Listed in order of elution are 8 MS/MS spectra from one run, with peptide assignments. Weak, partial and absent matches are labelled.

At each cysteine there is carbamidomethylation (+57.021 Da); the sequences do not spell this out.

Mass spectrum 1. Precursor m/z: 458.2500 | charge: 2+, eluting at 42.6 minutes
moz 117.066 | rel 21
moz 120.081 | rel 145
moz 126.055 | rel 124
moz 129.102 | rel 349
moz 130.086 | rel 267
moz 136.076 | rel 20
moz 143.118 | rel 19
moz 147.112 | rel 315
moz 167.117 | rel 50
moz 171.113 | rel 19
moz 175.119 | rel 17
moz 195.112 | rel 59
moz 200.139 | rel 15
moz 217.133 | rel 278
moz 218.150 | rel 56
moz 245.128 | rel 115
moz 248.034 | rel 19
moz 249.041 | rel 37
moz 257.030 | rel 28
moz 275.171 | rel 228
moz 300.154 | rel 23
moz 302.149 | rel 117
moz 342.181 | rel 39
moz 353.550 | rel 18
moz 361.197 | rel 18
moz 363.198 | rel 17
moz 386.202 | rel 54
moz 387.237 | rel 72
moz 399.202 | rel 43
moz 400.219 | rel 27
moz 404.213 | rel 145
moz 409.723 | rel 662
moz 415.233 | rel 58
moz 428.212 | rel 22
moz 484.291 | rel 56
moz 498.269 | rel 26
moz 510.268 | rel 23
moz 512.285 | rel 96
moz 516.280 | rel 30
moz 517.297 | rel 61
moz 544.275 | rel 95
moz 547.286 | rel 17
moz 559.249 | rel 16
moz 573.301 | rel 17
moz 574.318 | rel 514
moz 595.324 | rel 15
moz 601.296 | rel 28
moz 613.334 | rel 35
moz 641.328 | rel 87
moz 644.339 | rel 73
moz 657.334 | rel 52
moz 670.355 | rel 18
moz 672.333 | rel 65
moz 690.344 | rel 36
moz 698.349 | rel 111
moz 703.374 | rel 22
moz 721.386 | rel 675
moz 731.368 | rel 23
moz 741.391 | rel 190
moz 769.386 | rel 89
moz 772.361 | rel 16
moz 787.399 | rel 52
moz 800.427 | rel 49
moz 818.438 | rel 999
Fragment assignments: 147.112: y1 +K, 218.150: y2 +A, 275.171: y3 +G, 404.213: y4 +E, 517.297: y5 +L, 574.318: y6 +G, 721.386: y7 +F, 361.197: y7(2+), 818.438: y8 +P, 409.723: y8(2+), 195.112: b2 +PP, 342.181: b3 +F, 399.202: b4 +G, 512.285: b5 +L, 641.328: b6 +E, 698.349: b7 +G, 769.386: b8 +A, 129.102: y1-18, 130.086: y1-17, 200.139: y2-18, 386.202: y4-18, 703.374: y7-18, 800.427: y8-18, 167.117: a2, 484.291: a5, 613.334: a6, 670.355: a7, 741.391: a8, 143.118: internal GL-28, 171.113: internal GL, 217.133: internal PF-28, 245.128: internal PF, 300.154: internal GLE, 302.149: internal PFG, 415.233: internal PFGL, 544.275: internal PFGLE, 601.296: internal PFGLEG, 120.081: imm(F)
Ranking: {"PPFGLEGAK": "confident, 99%"}

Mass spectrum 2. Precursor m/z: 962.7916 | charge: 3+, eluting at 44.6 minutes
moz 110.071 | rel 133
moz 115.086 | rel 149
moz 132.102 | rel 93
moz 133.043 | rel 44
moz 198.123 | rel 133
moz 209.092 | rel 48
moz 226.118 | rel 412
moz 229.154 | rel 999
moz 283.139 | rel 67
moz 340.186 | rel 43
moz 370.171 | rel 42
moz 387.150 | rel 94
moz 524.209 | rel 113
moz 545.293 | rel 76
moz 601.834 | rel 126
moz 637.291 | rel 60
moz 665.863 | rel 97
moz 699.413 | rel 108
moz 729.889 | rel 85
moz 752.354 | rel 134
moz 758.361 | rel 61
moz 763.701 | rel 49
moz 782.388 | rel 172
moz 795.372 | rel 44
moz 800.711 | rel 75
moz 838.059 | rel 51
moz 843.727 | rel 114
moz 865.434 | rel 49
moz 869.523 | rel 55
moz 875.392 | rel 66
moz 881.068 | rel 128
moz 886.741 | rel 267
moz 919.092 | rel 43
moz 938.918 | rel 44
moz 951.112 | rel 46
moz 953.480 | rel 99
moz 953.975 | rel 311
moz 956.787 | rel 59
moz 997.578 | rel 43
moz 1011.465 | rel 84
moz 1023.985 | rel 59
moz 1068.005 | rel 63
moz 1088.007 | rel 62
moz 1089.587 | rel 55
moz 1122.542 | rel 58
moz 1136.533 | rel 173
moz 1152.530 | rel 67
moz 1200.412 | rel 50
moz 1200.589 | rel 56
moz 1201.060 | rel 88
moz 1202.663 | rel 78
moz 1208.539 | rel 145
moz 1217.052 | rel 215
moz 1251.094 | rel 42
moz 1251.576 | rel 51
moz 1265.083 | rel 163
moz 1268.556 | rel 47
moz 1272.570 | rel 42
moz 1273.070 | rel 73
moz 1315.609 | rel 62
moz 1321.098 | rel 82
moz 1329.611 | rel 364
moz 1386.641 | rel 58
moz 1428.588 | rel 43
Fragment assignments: 132.102: y1 +L, 229.154: y2 +P, 752.354: y6, 865.434: y7 +L, 1268.556: y10 +CNE, 1428.588: y11 +C, 370.171: b4, 782.388: b7 +QQR, 1089.587: b10 +PPL, 545.293: b10(2+), 1202.663: b11 +L, 601.834: b11(2+), 665.863: b12(2+) +Q, 729.889: b13(2+) +Q, 1011.465: b17(2+), 1068.005: b18(2+) +L, 1136.533: b19(2+) +H, 1265.083: b21(2+) +QE, 1329.611: b22(2+) +E, 340.186: y3-18, 1321.098: b22-17(2+), 956.787: p-18(3+), 198.123: internal PQ-28, 226.118: internal PQ, 283.139: internal QGP, 387.150: internal QEE, 524.209: internal HQEE, 110.071: imm(H), 133.043: imm(C(cam))
Ranking: {"SQGPQQRPPLLQQCCNELHQEEPL": "confident, 99%"}

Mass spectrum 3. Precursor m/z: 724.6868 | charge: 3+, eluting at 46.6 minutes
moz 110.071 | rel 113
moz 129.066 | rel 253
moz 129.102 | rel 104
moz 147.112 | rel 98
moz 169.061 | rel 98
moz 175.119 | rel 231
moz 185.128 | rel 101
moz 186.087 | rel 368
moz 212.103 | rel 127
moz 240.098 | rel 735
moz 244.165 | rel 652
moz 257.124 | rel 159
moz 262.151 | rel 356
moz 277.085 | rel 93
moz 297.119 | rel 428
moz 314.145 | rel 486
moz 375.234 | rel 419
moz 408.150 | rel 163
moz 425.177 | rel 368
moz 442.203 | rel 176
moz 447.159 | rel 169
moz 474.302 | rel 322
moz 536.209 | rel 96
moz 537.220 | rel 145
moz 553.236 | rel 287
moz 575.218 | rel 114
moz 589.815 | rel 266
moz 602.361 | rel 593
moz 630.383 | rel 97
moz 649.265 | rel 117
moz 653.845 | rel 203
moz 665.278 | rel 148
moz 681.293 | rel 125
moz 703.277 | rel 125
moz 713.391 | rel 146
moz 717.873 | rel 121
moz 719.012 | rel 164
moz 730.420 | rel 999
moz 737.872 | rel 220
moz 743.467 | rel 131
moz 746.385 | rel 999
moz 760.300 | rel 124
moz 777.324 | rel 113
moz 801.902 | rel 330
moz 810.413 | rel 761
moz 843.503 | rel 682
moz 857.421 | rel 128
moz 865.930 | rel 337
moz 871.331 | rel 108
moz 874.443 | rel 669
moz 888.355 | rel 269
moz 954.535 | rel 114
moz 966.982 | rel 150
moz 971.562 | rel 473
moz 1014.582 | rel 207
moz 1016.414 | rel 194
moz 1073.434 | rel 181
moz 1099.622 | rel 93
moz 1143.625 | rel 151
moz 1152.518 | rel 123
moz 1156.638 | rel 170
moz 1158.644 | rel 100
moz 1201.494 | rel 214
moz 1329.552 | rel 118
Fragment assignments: 375.234: y3 +SRI, 474.302: y4 +V, 801.902: y14(2+), 865.930: y15(2+) +Q, 257.124: b2 +QQ, 314.145: b3 +G, 442.203: b4 +Q, 857.421: y15-17(2+), 240.098: b2-17, 297.119: b3-17, 425.177: b4-17, 553.236: b5-17, 719.012: p-17(3+)
Ranking: {"QQGQQGQQGQQM(+15.99)QQVVSRI": "likely, 80%", "other": "unlikely, 20%"}

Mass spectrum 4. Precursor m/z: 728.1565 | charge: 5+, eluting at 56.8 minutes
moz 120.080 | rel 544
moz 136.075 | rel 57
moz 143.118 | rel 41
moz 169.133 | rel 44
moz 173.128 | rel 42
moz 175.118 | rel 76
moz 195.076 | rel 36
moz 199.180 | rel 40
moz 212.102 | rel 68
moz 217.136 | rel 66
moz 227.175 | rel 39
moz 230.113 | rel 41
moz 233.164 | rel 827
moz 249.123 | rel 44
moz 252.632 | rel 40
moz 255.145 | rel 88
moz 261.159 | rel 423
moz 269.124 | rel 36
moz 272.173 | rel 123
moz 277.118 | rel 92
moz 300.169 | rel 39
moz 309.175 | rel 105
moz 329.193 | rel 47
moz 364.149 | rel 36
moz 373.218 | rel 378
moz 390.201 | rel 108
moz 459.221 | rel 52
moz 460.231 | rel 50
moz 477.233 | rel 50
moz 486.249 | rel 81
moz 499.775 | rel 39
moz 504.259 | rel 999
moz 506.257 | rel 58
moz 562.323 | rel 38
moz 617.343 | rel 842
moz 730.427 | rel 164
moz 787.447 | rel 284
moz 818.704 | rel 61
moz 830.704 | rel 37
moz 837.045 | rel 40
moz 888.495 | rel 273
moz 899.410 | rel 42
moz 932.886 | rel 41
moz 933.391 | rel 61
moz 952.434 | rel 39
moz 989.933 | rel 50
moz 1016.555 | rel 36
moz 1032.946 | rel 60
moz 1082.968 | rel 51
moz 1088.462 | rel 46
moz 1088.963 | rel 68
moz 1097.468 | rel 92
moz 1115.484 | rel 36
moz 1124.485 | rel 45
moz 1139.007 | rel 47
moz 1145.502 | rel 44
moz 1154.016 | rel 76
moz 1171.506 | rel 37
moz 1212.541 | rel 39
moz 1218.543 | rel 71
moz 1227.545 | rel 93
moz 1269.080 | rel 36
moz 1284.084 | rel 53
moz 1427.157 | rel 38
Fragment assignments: 175.118: y1 +R, 272.173: y2 +P, 373.218: y3 +T, 504.259: y4 +M, 252.632: y4(2+), 617.343: y5 +L, 309.175: y5(2+), 730.427: y6 +L, 787.447: y7 +G, 888.495: y8 +T, 1016.555: y9 +Q, 261.159: b2 +LF, 390.201: b3 +E, 477.233: b4 +S, 255.145: y2-17, 486.249: y4-18, 300.169: y5-18(2+), 499.775: y9-18(2+), 459.221: b4-18, 233.164: a2, 199.180: internal LL-28, 212.102: internal QT-18, 227.175: internal LL, 230.113: internal QT, 249.123: internal FE-28, 277.118: internal FE, 364.149: internal FES, 120.080: imm(F), 136.075: imm(Y)
Ranking: {"LFESLSSEEQK(+162.05)LWHSHDYEIQTGLLMTPR": "unlikely, 25%", "other": "likely, 75%"}

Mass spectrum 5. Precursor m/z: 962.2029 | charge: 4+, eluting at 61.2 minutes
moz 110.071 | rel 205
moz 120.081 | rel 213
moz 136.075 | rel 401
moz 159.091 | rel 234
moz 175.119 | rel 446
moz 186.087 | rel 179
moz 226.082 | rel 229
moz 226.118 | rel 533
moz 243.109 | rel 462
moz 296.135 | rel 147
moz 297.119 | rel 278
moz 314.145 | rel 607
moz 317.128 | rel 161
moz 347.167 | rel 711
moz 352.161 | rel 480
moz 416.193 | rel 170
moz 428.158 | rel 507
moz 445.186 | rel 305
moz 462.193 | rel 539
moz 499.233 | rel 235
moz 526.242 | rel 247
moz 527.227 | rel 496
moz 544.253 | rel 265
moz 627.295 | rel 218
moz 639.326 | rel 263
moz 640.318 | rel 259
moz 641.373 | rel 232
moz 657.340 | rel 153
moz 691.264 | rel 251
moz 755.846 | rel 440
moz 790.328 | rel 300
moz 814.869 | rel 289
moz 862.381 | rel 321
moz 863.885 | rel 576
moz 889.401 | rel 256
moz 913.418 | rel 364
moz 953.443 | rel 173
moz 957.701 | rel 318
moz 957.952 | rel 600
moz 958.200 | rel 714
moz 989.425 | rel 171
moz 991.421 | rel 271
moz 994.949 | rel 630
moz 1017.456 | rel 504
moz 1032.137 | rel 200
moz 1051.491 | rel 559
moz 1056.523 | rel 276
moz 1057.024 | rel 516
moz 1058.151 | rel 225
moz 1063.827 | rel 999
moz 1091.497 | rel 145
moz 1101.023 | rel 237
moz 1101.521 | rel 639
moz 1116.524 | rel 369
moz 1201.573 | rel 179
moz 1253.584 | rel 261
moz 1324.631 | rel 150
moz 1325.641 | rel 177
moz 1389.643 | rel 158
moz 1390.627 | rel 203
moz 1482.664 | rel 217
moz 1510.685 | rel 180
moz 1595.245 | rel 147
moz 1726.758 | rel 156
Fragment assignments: 175.119: y1 +R, 347.167: y3 +GD, 462.193: y4 +N(+0.98), 691.264: y6 +ND, 790.328: y7 +V, 889.401: y8 +V, 1017.456: y9 +Q, 1324.631: y25(2+), 1482.664: y27(2+) +W(+15.99)N, 1595.245: y29(2+) +PQ, 243.109: b2 +QN, 314.145: b3 +A, 445.186: b4 +M, 544.253: b5 +V, 657.340: b6 +L, 989.425: y18-17(2+), 226.082: b2-17, 296.135: b3-18, 297.119: b3-17, 428.158: b4-17, 526.242: b5-18, 527.227: b5-17, 639.326: b6-18, 640.318: b6-17, 957.701: p-18(4+), 957.952: p-17(4+), 186.087: internal NA, 226.118: internal PQ, 317.128: internal NAM, 416.193: internal NAMV, 136.075: imm(Y), 159.091: imm(W), 958.200: p-17(4+) isotope
Ranking: {"QNAMVLPQW(+15.99)NANANAVLYVTDGEAQ(+0.98)IQVVNDN(+0.98)GDR": "likely, 75%", "QNAMVLP(+15.99)QWNANANAVLYVTDGEAQ(+0.98)IQVVNDN(+0.98)GDR": "unlikely, 15%"}
These differ only in where the modification sits.

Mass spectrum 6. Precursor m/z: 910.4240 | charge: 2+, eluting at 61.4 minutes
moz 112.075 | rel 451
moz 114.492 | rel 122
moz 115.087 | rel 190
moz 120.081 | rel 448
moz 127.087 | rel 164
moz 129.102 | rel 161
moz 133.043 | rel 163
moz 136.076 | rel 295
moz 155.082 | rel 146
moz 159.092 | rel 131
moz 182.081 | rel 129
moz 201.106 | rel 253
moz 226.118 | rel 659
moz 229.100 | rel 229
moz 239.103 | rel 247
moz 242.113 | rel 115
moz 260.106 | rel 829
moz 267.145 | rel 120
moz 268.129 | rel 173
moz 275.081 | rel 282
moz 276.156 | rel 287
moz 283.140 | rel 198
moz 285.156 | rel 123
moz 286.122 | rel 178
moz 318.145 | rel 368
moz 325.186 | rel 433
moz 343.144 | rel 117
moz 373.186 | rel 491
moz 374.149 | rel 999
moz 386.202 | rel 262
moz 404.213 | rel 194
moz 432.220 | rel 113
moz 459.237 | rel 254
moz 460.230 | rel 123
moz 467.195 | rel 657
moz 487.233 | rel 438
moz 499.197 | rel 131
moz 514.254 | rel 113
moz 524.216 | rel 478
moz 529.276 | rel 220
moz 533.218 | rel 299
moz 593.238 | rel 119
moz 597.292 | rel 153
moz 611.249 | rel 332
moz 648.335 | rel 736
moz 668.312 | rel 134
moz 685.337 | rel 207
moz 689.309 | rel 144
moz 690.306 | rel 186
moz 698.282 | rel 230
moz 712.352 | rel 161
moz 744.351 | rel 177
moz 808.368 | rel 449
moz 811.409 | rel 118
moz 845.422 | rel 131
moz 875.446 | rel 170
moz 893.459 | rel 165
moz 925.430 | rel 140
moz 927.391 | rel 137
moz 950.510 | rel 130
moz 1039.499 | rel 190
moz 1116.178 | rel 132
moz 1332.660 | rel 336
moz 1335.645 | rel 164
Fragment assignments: 182.081: y1 +Y, 239.103: y2 +G, 467.195: y4 +PM, 524.216: y5 +G, 611.249: y6 +S, 698.282: y7 +S, 927.391: y9 +TQ, 893.459: b8, 593.238: y6-18, 318.145: b3-18, 875.446: b8-18, 1335.645: b13-18, 242.113: internal SGP, 286.122: internal GPM, 343.144: internal GPMG, 120.081: imm(F), 136.076: imm(Y)
Ranking: {"FSTLETTLTQSSGPMGY": "probable, 90%"}

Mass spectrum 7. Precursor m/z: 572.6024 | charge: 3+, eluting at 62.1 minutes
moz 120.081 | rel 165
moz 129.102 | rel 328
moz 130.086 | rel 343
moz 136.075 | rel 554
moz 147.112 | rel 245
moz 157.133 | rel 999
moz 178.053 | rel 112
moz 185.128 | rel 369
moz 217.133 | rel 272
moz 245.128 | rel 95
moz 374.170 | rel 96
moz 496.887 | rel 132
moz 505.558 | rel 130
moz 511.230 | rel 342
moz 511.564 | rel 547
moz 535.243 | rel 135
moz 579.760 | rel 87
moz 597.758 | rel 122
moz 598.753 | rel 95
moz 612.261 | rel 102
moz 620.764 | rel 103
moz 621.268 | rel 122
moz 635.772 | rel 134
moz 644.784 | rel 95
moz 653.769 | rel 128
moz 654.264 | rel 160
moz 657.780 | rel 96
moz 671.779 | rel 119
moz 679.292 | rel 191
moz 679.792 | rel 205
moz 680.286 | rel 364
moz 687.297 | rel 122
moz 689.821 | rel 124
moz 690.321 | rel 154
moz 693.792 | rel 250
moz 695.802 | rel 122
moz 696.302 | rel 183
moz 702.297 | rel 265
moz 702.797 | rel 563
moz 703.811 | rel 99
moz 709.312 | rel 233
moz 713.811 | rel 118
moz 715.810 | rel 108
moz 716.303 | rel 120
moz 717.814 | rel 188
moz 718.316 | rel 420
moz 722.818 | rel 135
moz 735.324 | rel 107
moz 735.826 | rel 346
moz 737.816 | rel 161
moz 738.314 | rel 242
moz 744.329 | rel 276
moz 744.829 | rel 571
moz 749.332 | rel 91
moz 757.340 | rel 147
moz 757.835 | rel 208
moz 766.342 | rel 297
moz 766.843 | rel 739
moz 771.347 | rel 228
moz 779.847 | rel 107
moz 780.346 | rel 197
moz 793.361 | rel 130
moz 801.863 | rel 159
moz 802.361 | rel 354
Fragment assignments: 147.112: y1 +K, 717.814: y12(2+), 766.342: y13(2+) +P, 511.230: y13(3+), 801.863: y14(2+) +A, 185.128: b2 +IA, 129.102: y1-18, 130.086: y1-17, 635.772: y11-17(2+), 757.340: y13-18(2+), 757.835: y13-17(2+), 157.133: a2, 120.081: imm(F), 136.075: imm(Y), 511.564: y13(3+) isotope
Ranking: {"IAPFEFVGFTTSAYK with a calcium ion in place of two protons (+37.947 Da) (unlocalised)": "unlikely, 25%", "other": "likely, 75%"}

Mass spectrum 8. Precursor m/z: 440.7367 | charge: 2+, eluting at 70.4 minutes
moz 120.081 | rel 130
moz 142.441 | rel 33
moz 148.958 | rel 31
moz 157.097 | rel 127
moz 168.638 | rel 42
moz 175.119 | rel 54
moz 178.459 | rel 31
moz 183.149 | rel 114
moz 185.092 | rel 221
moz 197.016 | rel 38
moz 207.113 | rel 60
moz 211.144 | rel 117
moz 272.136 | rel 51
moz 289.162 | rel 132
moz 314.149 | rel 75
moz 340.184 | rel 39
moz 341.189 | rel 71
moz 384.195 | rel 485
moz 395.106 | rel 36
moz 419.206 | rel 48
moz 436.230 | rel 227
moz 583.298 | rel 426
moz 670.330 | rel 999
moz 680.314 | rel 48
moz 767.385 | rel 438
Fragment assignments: 175.119: y1 +R, 289.162: y3 +GG, 436.230: y4 +F, 583.298: y5 +F, 670.330: y6 +S, 767.385: y7 +P, 384.195: y7(2+), 211.144: b2 +IP, 272.136: y3-17, 419.206: y4-17, 183.149: a2, 157.097: internal PS-28, 185.092: internal PS, 120.081: imm(F)
Ranking: {"IPSFFGGR": "confident, 99%"}

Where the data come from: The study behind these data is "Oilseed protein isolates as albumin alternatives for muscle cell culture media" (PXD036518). Conditions of this sample: organism: Brassica napus; material: rapeseed protein isolate; extract: alkaline extraction, acid precipitation, soluble at pH 7.2, ultrafiltration 3 kDa. The enzyme used for digestion was trypsin. The fragmentation method was HCD, and the measurements were made on Orbitrap Exploris 480.